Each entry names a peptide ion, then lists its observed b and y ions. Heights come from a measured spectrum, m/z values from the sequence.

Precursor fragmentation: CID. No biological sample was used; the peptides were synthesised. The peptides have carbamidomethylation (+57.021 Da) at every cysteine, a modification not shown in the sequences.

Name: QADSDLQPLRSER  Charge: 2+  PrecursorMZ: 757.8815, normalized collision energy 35
304.162 | 1% [y2]
315.130 | 1% [b3]
379.219 | 6% [y6^2+]
391.194 | 4% [y3]
402.162 | 1% [b4]
443.249 | 3% [y7^2+]
499.791 | 90% [y8^2+]
517.189 | 3% [b5]
547.295 | 3% [y4]
557.304 | 5% [y9^2+]
600.820 | 100% [y10^2+]
606.304 | 2% [b11^2+]
630.273 | 4% [b6]
658.334 | 11% [y11^2+]
660.379 | 2% [y5]
670.826 | 3% [b12^2+]
693.852 | 8% [y12^2+]
757.432 | 1% [y6]
855.384 | 1% [b8]
885.490 | 2% [y7]
968.468 | 1% [b9]
998.574 | 14% [y8]
1113.601 | 1% [y9]
1124.569 | 1% [b10]
1200.633 | 2% [y10]
1211.601 | 1% [b11]
1315.660 | 1% [y11]
1340.644 | 13% [b12]
1386.697 | 1% [y12]

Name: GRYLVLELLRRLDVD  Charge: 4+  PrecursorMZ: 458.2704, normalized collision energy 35
134.045 | 1% [y1]
189.100 | 1% [b3^2+]
214.130 | 1% [b2]
233.113 | 1% [y2]
245.642 | 1% [b4^2+]
258.480 | 3% [y6^3+]
295.176 | 21% [b5^2+]
296.175 | 1% [y7^3+]
309.166 | 1% [y5^2+]
348.140 | 1% [y3]
351.719 | 14% [b6^2+]
376.884 | 4% [y9^3+]
377.193 | 4% [b3]
387.217 | 2% [y6^2+]
405.252 | 3% [b10^3+]
414.579 | 35% [y10^3+]
416.240 | 5% [b7^2+]
443.759 | 10% [y7^2+]
447.601 | 5% [y11^3+]
472.782 | 1% [b8^2+]
485.296 | 1% [y12^3+]
490.277 | 10% [b4]
494.980 | 1% [b12^3+]
500.301 | 8% [y8^2+]
529.324 | 1% [b9^2+]
564.822 | 30% [y9^2+]
566.346 | 11% [b14^3+]
589.346 | 11% [b5]
621.364 | 100% [y10^2+]
670.898 | 11% [y11^2+]
702.430 | 1% [b6]
773.426 | 1% [y6]
799.480 | 1% [b13^2+]
831.472 | 1% [b7]

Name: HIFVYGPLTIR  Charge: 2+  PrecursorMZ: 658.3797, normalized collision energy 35
251.150 | 29% [b2]
288.203 | 1% [y2]
300.197 | 1% [y5^2+]
389.251 | 1% [y3]
398.219 | 8% [b3]
410.240 | 1% [y7^2+]
459.774 | 1% [y8^2+]
464.258 | 1% [b8^2+]
497.287 | 15% [b4]
502.335 | 1% [y4]
533.308 | 1% [y9^2+]
571.324 | 1% [b10^2+]
589.850 | 1% [y10^2+]
599.388 | 7% [y5]
656.409 | 1% [y6]
717.372 | 5% [b6]
814.425 | 1% [b7]
819.472 | 30% [y7]
918.541 | 22% [y8]
927.509 | 1% [b8]
1028.556 | 1% [b9]
1065.609 | 100% [y9]
1141.641 | 1% [b10]
1178.693 | 6% [y10]